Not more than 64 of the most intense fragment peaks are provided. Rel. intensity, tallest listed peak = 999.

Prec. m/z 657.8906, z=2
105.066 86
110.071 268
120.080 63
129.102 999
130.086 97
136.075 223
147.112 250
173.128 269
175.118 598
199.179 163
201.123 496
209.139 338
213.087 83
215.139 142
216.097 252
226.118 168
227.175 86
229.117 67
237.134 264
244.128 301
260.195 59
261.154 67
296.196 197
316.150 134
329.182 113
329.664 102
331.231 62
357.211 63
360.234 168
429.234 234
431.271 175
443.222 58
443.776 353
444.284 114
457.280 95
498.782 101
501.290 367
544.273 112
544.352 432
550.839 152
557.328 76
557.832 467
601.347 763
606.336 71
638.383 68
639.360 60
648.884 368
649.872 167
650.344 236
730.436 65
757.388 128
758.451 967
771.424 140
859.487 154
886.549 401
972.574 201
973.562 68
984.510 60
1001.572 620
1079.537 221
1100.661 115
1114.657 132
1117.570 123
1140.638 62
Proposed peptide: LSIDKVDLAGKR
Confidence: confident, 99%
Formula: C57H103N17O18 | Monoisotopic mass: 1313.7667 Da | Error: -0.0 ppm | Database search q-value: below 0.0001 | Protein match: Phosphoglycerate kinase (A0A7M7LML8) | Position in protein: 59-70 | Observed mass: 1313.767 Da | Order not fixed by the main ion series: V6-D7, G10-K11
Peak annotations: 173.13 (a_2) | 175.12 (y_1) | 201.12 (b_2) | 229.12 (int ID) | 244.13 (int DK) | 296.20 (b_3-H2O) | 316.15 (int SID) | 357.21 (int IDK) | 360.23 (y_3) | 429.23 (b_4) | 431.27 (y_4) | 443.78 (y_8(2+)) | 501.29 (y_9(2+)) | 544.35 (y_5) | 557.33 (b_5) | 557.83 (y_10(2+)) | 601.35 (y_11(2+)) | 638.38 (b_6-H2O) | 648.88 (p-H2O(2+)) | 758.45 (y_7) | 771.42 (b_7) | 886.55 (y_8) | 1001.57 (y_9) | 1114.66 (y_10)
Probably co-isolated: SQKLENVSVALK, 2+, precursor 658.38. Ions: 147.11 (y_1) | 216.10 (b_2) | 260.20 (y_2) | 331.23 (y_3) | 859.49 (y_8) | 972.57 (y_9) | 1100.66 (y_10)

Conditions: Organism: Nasonia vitripennis. For digestion, trypsin was used. Instrument: Q Exactive HF.